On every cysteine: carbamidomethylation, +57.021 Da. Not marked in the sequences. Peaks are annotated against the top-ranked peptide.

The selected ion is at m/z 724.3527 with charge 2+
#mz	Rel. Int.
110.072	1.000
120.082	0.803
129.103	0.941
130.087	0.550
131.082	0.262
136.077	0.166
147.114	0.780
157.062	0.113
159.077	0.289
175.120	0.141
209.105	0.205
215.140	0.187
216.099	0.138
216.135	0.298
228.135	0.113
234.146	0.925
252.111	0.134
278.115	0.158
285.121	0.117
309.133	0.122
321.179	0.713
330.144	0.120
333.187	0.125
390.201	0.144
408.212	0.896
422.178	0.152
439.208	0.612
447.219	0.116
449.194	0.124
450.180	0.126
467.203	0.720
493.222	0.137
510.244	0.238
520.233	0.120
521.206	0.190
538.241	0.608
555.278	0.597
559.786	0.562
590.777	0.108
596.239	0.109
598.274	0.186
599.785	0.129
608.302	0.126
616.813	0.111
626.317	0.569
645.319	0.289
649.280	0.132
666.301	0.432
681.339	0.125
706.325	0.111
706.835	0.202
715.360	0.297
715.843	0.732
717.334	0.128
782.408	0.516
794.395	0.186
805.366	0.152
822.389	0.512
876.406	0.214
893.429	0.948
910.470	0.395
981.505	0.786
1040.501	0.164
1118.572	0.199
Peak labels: 147.11 -> y1, 234.15 -> y2, 321.18 -> y3, 408.21 -> y4, 555.28 -> y5, 626.32 -> y6, 782.41 -> y8, 910.47 -> y9, 981.51 -> y10, 1118.57 -> y11, 559.79 -> y11^2, 616.81 -> y12^2, 645.32 -> y13^2, 159.08 -> b2, 216.10 -> b3, 330.14 -> b4, 467.20 -> b5, 538.24 -> b6, 666.30 -> b7, 822.39 -> b9, 893.43 -> b10, 447.22 -> b10^2, 1040.50 -> b11, 129.10 -> y1-18, 130.09 -> y1-17, 216.14 -> y2-18, 390.20 -> y4-18, 608.30 -> y6-18, 449.19 -> b5-18, 450.18 -> b5-17, 520.23 -> b6-18, 805.37 -> b9-17, 876.41 -> b10-17, 131.08 -> a2, 439.21 -> a5, 510.24 -> a6, 794.40 -> a9, 715.84 -> precursor-17^2, 209.11 -> internal-HA, 228.14 -> internal-GVA, 252.11 -> internal-NH, 309.13 -> internal-GNH, 110.07 -> imm(H), 120.08 -> imm(F)
Rank 1: SAGNHAQGVAFSSSK [99%]
Modifications: none | Formula: C60H94N20O22 | Mass error: +3.9 ppm | Bonds covered: 12 of 14 | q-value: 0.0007 | Taxon: Candida albicans | Order not shown by the fragments: S1-A2, G8-V9

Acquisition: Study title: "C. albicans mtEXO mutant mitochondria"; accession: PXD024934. Species of origin: Candida albicans. Sample details: material: isolated mitochondria; extract: FASP trypsin digest. Protease for the digest: trypsin. Spectra were recorded on LTQ Orbitrap Elite using HCD fragmentation.